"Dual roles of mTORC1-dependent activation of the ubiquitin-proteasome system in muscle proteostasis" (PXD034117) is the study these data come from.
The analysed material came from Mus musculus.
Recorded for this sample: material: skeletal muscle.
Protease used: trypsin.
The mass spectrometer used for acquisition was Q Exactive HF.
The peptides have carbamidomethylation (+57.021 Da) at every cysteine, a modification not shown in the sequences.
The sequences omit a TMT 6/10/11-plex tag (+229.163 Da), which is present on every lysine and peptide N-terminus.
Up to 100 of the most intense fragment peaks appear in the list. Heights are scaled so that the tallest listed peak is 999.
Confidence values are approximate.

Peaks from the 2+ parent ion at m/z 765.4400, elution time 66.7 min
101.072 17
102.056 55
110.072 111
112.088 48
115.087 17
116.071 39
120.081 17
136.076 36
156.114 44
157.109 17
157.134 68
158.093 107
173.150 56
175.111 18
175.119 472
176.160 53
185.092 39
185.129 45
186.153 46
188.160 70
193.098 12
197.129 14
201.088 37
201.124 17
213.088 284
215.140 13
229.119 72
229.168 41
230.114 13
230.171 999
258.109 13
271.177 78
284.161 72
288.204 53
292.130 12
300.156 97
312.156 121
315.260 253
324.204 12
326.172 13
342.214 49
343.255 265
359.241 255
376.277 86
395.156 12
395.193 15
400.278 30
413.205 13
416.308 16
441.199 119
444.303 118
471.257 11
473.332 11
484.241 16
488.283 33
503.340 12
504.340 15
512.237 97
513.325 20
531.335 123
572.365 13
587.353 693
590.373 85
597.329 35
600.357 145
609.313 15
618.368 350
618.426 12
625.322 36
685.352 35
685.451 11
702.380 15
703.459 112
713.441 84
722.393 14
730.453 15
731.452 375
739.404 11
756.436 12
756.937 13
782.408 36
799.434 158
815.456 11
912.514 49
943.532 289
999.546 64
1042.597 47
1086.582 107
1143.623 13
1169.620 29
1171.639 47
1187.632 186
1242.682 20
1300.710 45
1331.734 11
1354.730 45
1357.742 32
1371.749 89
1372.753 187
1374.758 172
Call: LTSSLPDVEALR
ID confidence: 0.99
Elemental formula: C64[13C]4H117N16[15N]O22
Mass error: -0.6 ppm
Intensity explained: 81%
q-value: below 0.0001
Organism: Mus musculus
Residues whose order the peaks leave open: none
Ion assignments: 102.06 (imm(E)), 112.09 (imm(R-NH3)), 157.11 (y1-H2O), 157.13 (internal AL-CO), 158.09 (y1-NH3), 175.12 (y1), 185.09 (internal PD-CO), 185.13 (internal AL), 201.09 (internal EA), 201.12 (internal SL), 213.09 (internal PD), 229.12 (internal VE), 230.17 (tag ion), 271.18 (y2-NH3), 288.20 (y2), 300.16 (internal VEA), 312.16 (internal PDV), 315.26 (a1), 326.17 (internal LPD), 342.21 (y3-NH3), 343.26 (b1), 359.24 (y3), 413.21 (internal SLPD), 416.31 (a2), 441.20 (internal PDVE), 444.30 (b2), 471.26 (y4-NH3), 488.28 (y4), 503.34 (a3), 512.24 (internal PDVEA), 513.33 (b3-H2O), 531.34 (b3), 587.35 (y5), 590.37 (a4), 600.36 (b4-H2O), 618.37 (b4), 625.32 (internal PDVEAL), 685.35 (y6-NH3), 702.38 (y6), 703.46 (a5), 713.44 (b5-H2O), 731.45 (b5), 756.44 (precursor-H2O²⁺), 756.94 (precursor-H2O²⁺ M+1), 782.41 (y7-NH3), 799.43 (y7), 912.51 (y8), 943.53 (b7), 999.55 (y9), 1042.60 (b8), 1086.58 (y10), 1169.62 (y11-H2O), 1171.64 (b9), 1187.63 (y11), 1242.68 (b10)